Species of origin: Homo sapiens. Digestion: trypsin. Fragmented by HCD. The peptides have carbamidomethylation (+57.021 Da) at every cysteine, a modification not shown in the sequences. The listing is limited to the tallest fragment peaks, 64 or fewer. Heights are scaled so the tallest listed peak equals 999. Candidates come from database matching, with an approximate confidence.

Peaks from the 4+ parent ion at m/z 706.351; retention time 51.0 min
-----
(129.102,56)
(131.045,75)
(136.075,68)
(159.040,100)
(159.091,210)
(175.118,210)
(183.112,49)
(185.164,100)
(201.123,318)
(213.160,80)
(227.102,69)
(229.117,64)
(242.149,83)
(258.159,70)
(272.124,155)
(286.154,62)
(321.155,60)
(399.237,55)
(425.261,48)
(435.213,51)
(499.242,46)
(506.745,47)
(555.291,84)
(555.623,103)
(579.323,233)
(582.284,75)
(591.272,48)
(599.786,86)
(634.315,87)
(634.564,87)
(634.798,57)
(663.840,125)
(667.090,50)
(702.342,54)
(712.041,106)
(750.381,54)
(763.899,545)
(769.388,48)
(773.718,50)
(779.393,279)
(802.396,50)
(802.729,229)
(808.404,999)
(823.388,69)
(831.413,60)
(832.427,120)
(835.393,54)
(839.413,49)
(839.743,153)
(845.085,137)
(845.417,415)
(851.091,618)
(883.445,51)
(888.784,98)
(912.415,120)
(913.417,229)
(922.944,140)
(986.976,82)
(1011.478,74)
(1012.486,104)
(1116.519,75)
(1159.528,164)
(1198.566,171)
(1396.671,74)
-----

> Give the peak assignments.
ion	m/z
a1	131.045
imm. Y	136.075
b1	159.040
y1	175.118
int(LS-H2O)	183.112
int(LS)	201.123
int(LQ)	242.149
b2	272.124
y2-NH3	321.155
y13+++	555.291
y13+++ M+1	555.623
y4	579.323
y10++	663.840
y17+++	712.041
y18+++	750.381
y12++	763.899
y19+++	779.393
y20+++	808.404
y6	823.388
y13++	832.427
y21+++	851.091
y22+++	888.784
b10	1159.528
y11-NH3	1396.671

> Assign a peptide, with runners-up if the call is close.
(carb)-DLQSSDRLSNHISSLFREDQIYR
How sure: 0.99
Other candidates: none in contention

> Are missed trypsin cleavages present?
Yes; the enzyme missed 2, after R7 and R17.